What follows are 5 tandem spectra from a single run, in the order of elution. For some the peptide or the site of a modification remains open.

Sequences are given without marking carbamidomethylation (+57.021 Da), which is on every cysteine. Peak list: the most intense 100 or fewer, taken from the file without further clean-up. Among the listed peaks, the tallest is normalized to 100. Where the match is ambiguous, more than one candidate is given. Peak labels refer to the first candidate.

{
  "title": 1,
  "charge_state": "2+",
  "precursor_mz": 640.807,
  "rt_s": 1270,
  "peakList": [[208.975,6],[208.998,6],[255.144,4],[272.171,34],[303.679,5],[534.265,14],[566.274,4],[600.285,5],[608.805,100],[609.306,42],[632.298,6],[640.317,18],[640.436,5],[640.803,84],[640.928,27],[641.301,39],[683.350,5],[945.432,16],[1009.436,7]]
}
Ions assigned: 255.144 y2-NH3, 272.171 y2, 534.265 b4, 608.805 precursor-CH4SO 2+, 609.306 precursor-CH4SO 2+ 13C, 632.298 precursor-NH3 2+, 640.803 precursor 2+, 641.301 precursor 2+ 13C, 683.350 y6-CH4SO, 1009.436 b8
Peptide matches: {"RVYDQM[Oxidation]AEPR": "60%", "something else": "40%"}
Observed mass: 1279.599 Da

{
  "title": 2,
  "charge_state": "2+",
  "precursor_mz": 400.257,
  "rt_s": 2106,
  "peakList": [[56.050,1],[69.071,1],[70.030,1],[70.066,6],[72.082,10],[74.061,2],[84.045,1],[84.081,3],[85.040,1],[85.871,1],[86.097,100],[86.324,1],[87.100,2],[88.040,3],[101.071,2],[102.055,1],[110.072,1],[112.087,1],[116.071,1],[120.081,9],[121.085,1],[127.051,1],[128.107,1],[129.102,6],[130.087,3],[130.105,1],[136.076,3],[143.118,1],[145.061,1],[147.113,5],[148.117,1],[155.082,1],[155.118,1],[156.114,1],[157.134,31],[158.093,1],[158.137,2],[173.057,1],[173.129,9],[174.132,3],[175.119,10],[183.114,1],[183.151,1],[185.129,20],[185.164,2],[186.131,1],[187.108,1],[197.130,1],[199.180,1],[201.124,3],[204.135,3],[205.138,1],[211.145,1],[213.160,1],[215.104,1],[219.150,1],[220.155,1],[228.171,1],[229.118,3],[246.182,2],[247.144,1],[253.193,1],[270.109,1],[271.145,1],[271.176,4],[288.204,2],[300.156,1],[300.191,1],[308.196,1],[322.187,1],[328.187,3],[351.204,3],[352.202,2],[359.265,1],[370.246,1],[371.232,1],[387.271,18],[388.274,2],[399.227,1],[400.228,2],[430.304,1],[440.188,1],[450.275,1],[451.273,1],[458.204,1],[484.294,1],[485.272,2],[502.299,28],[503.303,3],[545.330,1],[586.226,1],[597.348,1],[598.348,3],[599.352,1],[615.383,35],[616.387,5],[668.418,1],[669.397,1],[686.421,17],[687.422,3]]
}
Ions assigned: 72.082 immonium V, 86.097 immonium L/I, 87.100 immonium L/I 13C, 88.040 immonium D, 112.087 immonium R-NH3, 157.134 a2, 158.093 y1-NH3, 158.137 a2 13C, 175.119 y1, 185.129 b2, 185.164 int VI-CO, 186.131 b2 13C, 187.108 int DV-CO, 201.124 int LD-CO, 213.160 int VI, 215.104 int DV, 229.118 int LD, 271.176 y2-NH3, 288.204 y2, 300.156 int ALD, 308.196 y5 2+, 328.187 int LDV, 370.246 y3-NH3, 387.271 y3, 388.274 y3 13C, 399.227 int ALDV, 484.294 y4-H2O, 485.272 y4-NH3, 502.299 y4, 503.303 y4 13C, 615.383 y5, 616.387 y5 13C, 669.397 y6-NH3, 686.421 y6, 687.422 y6 13C
Peptide matches: {"IALDVIR": "65%", "LAIDVIR": "25%"}
The sequence fits with Ile and with Leu.
Observed mass: 798.499 Da

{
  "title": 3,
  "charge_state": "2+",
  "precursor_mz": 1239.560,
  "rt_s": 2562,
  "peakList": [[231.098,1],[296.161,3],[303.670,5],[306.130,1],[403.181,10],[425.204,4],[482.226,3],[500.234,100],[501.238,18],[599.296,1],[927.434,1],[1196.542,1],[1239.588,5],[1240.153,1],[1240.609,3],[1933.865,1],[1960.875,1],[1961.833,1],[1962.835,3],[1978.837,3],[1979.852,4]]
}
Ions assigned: 231.098 int TE, 296.161 int PPT, 306.130 y3, 403.181 y4, 425.204 int PPTE, 482.226 y5-H2O, 500.234 y5, 501.238 y5 13C, 599.296 y6, 927.434 b7-NH3, 1960.875 b18-H2O, 1961.833 b18-NH3, 1962.835 b18-NH3 13C
Peptide matches: {"QTEKYFFGEGADQASGYVPPTEG": "60%", "something else": "40%"}
Observed mass: 2477.105 Da

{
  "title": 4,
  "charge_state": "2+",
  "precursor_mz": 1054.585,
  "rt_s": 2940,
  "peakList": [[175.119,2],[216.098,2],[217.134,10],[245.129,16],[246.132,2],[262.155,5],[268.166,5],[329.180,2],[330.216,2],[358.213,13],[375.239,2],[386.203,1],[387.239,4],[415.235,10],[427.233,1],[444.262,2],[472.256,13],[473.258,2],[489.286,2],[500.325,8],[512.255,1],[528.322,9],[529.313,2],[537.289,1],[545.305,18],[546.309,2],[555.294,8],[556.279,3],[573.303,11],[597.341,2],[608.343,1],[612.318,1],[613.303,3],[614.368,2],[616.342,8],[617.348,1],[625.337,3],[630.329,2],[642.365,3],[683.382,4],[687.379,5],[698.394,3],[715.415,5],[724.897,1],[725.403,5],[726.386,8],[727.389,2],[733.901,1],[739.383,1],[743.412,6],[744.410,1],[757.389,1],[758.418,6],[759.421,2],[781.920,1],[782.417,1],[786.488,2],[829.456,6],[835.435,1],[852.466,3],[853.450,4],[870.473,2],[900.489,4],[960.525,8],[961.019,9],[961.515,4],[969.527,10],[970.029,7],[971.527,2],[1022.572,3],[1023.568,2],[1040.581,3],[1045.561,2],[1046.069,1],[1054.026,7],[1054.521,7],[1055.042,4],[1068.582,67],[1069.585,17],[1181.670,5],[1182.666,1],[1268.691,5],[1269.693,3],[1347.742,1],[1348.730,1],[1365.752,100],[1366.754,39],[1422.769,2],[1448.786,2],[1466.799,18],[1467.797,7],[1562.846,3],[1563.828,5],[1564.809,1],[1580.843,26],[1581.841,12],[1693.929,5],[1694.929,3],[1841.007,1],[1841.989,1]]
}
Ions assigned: no assignments
Peptide matches: no confident match
Observed mass: 2107.155 Da

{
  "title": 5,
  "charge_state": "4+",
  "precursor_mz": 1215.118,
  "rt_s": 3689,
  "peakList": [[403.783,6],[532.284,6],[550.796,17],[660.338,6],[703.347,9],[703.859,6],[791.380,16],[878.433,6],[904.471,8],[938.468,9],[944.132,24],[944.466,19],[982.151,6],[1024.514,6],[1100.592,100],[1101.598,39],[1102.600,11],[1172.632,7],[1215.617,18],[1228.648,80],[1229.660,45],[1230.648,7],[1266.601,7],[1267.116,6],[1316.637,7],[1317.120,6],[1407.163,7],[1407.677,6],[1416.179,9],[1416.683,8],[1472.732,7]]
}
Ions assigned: no assignments
Peptide matches: no confident match
Observed mass: 4856.443 Da

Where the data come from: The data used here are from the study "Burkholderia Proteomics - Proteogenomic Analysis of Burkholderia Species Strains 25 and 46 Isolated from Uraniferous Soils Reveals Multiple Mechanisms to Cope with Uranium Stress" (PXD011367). The biological material was derived from Burkholderia sp. H5.7(2011). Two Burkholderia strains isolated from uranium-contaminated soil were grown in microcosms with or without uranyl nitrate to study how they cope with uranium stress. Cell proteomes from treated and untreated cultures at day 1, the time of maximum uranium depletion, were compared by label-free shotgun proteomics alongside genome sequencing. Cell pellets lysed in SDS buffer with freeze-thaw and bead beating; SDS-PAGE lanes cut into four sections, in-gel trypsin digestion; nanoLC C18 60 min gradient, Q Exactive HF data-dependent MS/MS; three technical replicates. The enzyme used for digestion was trypsin.